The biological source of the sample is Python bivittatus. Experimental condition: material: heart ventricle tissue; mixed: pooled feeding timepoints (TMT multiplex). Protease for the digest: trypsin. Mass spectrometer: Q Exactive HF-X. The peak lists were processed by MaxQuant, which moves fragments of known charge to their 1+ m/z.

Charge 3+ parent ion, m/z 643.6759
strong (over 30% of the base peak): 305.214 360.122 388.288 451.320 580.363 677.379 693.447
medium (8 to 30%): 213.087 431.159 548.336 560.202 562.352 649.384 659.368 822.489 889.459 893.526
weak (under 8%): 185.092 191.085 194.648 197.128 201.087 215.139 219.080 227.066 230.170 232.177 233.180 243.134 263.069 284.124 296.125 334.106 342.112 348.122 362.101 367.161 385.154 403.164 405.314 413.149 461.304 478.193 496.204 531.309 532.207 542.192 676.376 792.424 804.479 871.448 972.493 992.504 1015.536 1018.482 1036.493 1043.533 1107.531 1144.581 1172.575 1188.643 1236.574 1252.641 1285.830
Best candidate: (+42.01)-SDK(+304.21)PDM(+15.99)AEIEK(+304.21)
Probability: 99%
Formula: C70[13C]14H139N15[15N]4O29S
Calculated monoisotopic mass: 1928.0058 Da
Backbone bonds with an ion: 7 of 10
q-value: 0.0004
Protein's organism: Python bivittatus
Observed mass: 1928.006 Da
Residues whose order the peaks leave open: S1-K3, P4-D5
Interpreted peaks:
451.320,y1
580.363,y2
693.447,y3
822.489,y4
893.526,y5
1252.641,y8
677.379,b3
889.459,b5
1036.493,b6
1107.531,b7
1236.574,b8
562.352,y2-H2O
804.479,y4-H2O
1188.643,y8-CH4SO
227.066,b2-H2O
659.368,b3-H2O
871.448,b5-H2O
972.493,b6-CH4SO
1018.482,b6-H2O
1043.533,b7-CH4SO
1172.575,b8-CH4SO
649.384,a3
185.092,internal PD-CO
191.085,internal M(+15.99)A-CO
201.087,internal AE
213.087,internal PD
215.139,internal EI-CO
219.080,internal M(+15.99)A
243.134,internal EI
263.069,internal DM(+15.99)
334.106,internal DM(+15.99)A
348.122,internal M(+15.99)AE
360.122,internal PDM(+15.99)
431.159,internal PDM(+15.99)A
548.336,internal DK(+304.21)
560.202,internal PDM(+15.99)AE
792.424,internal K(+304.21)PDM(+15.99)
305.214,cleaved tag